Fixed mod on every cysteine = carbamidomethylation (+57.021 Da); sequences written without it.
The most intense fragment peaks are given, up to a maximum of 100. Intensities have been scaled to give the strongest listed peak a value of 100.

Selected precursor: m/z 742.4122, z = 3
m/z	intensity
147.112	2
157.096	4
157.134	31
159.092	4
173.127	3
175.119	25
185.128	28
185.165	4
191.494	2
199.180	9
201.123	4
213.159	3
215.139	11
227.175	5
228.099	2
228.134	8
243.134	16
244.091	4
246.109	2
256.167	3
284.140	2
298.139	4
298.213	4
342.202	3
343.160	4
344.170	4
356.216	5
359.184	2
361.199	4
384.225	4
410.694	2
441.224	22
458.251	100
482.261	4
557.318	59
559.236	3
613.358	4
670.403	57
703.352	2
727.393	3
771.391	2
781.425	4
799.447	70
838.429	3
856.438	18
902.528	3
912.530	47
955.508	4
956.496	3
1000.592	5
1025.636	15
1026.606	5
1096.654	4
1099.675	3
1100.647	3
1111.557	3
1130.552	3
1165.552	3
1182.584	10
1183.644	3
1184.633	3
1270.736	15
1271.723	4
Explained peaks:
458.251,y3
799.447,y6
557.318,y4
670.403,y5
912.530,y7
157.134,a2
185.128,b2
175.119,y1
441.224,y3-NH3
856.438,b8
243.134,internal-LE
215.139,internal-LE-CO
199.180,internal-LL-CO
228.134,internal-LN
356.216,internal-LLE
227.175,internal-LL
343.160,internal-NEV
298.213,b3
482.261,b5-H2O
613.358,b6
244.091,internal-NE
159.092,W immonium
185.165,internal-LV-CO
201.123,internal-SL
1096.654,y9
344.170,y2-NH3
361.199,y2
955.508,b9
727.393,b7
342.202,internal-LLD
1111.557,b11-H2O
173.127,internal-SL-CO
838.429,b8-H2O
213.159,internal-LV
284.140,internal-PW
246.109,internal-SSA
228.099,internal-SSA-H2O
Sequence: ALLDSLNEVSSALLELVPWR
Reliability: near certain, 99%
Other contenders: nothing close
Modified residues: none | Molecular formula: C101H165N25O31 | Calculated monoisotopic mass: 2224.2103 Da | Explained intensity: 84% | Cleavages seen: 14 of 19 | Protein match: Dystonin (DST, Q03001) | Measured neutral mass: 2224.215 Da

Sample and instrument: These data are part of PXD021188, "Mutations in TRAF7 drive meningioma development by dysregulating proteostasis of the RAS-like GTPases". Sample species: Homo sapiens. Protease for the digest: trypsin. The instrument was Q Exactive HF.